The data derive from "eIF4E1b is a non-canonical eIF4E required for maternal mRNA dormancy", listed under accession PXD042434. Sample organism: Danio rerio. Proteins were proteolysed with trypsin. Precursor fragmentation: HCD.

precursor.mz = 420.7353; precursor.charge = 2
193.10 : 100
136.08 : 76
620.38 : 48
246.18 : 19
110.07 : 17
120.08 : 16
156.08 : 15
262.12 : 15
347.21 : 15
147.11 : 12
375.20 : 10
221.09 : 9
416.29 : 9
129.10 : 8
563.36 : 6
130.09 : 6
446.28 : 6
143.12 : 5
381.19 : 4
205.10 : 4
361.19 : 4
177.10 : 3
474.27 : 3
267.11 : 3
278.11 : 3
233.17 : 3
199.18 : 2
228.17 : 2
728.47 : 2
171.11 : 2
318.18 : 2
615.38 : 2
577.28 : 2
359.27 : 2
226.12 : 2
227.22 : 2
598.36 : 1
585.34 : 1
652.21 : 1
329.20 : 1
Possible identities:
1. GYGFGIVK [confident, 99%]
Modified residues: none
Elemental formula: C41H61N9O10
Precursor error: +2.3 ppm
Matched intensity: 81%
From protein: Non-selective voltage-gated ion channel VDAC3 (zgc:56235, Q7ZV39)
Species: Danio rerio
Measured neutral mass: 839.456 Da
Order not fixed by the main ion series: G1-Y2
Annotated peaks:
Imm-F	120.08
y1-H2O	129.10
y1-NH3	130.09
Imm-Y	136.08
internal GI-CO	143.12
y1	147.11
internal GI	171.11
internal GF-CO	177.10
a2	193.10
internal GF	205.10
b2	221.09
y2-H2O	228.17
y2	246.18
internal GFG	262.12
b3	278.11
internal FGI	318.18
y3	359.27
internal GFGI	375.20
y4	416.29
y5	563.36
b6-H2O	577.28
y6	620.38